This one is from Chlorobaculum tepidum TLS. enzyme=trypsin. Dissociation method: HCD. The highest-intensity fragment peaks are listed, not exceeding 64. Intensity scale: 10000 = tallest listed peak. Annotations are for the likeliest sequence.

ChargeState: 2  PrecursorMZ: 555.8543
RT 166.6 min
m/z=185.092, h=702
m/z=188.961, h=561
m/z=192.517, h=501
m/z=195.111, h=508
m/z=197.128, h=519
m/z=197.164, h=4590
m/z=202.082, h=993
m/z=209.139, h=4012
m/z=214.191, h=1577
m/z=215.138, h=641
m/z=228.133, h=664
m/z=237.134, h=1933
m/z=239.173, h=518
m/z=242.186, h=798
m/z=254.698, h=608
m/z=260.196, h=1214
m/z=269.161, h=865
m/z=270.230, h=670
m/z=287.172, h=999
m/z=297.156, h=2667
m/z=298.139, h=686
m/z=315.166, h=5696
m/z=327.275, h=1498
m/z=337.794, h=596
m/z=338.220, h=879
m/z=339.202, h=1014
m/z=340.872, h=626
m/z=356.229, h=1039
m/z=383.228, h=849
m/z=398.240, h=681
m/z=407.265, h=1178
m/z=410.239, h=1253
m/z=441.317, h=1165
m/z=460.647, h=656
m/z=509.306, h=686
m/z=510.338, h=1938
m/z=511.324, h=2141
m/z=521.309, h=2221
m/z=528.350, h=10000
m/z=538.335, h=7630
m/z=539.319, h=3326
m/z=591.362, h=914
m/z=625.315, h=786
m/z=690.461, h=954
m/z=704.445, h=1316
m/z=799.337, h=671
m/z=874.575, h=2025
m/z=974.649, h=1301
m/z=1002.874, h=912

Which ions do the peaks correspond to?
260.196 is y2 +LK, 407.265 is y3 +F, 690.461 is y6 +GLI, 874.575 is y8 +AL, 237.134 is b2 +HV, 591.362 is b6, 704.445 is b7 +I, 242.186 is y2-18, 209.139 is a2

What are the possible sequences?
#1 HVALGLIFLK (99%)

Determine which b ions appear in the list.
b2, b6 and b7.

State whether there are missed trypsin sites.
Zero missed sites.

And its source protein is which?
site-specific DNA-methyltransferase (adenine-specific) (hsdM-1, Q8KEL3), residues 39 to 48.